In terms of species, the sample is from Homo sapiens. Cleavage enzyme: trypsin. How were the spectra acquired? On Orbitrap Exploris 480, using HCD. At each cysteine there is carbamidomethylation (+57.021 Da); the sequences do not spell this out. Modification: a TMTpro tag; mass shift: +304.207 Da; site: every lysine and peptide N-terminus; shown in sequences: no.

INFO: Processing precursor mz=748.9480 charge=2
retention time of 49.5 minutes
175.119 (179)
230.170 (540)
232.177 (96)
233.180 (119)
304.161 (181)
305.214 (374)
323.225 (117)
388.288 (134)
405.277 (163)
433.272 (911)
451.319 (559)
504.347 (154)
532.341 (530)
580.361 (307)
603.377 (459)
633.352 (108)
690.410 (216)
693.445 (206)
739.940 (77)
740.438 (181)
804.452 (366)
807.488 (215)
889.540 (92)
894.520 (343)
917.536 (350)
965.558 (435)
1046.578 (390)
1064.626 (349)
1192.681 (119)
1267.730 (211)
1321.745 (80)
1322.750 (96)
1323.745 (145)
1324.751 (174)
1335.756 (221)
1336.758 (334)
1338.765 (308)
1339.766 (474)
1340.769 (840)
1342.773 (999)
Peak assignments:
305.21	cleaved tag
405.28	a(1)
433.27	b(1)
451.32	y(1)
504.35	a(2)
532.34	b(2)
580.36	y(2)
603.38	b(3)
690.41	b(4)
693.45	y(3)
739.94	precursor-H2O++
740.44	precursor-NH3++
804.45	b(5)
807.49	y(4)
889.54	a(6)
894.52	y(5)
917.54	b(6)
965.56	y(6)
1046.58	b(7)
1064.63	y(7)
Top hit: QVASNLEK - 0.99
Chemical formula: C53[13C]14H115N13[15N]4O20
Calculated mass: 1495.8855 Da
Bond coverage: 7 of 7